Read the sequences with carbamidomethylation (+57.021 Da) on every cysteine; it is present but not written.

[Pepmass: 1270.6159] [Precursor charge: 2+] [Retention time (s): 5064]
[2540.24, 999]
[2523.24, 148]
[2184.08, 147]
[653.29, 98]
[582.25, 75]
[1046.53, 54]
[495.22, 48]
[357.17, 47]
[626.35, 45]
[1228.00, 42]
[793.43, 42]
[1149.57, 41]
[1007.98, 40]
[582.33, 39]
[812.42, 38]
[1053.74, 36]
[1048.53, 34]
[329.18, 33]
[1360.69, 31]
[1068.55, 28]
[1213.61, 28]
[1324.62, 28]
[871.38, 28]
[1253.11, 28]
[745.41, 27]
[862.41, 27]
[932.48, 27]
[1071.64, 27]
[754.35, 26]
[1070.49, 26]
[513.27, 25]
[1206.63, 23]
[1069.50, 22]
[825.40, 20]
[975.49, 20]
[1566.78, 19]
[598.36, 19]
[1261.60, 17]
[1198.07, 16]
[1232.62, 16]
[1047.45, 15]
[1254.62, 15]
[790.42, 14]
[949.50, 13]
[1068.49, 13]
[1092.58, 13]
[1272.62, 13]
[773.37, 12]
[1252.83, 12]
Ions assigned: y4 495.22 | y5 582.25 | y6 653.29 | y7 754.35 | y10 1068.49 | y20 2184.08 | b6 626.35 | b8 975.49 | b9 1046.53 | b11-H2O 1213.61 | a3 329.18 | p-H2O 2+ 1261.60 | p 2540.24
Matches:
1) DQILGVYWAGQQLSLNTASTSCK, probability 0.90
Mods: only the fixed ones | Formula: C110H174N30O37S | Calculated monoisotopic mass: 2539.2377 Da | Share of listed intensity explained: 60% | Bond coverage: 9 of 22 | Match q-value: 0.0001 | Source protein: Chromosome 6 open reading frame 58 (LOC110529547, A0A060WCI5) | Neutral mass: 2539.217 Da | Residues whose order the peaks leave open: D1-I3, L4-V6, Y7-W8, G10-L13, S14-N16, T20-K23

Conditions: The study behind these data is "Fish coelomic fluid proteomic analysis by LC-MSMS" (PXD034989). The digest was prepared with trypsin. Spectra were acquired on timsTOF Pro.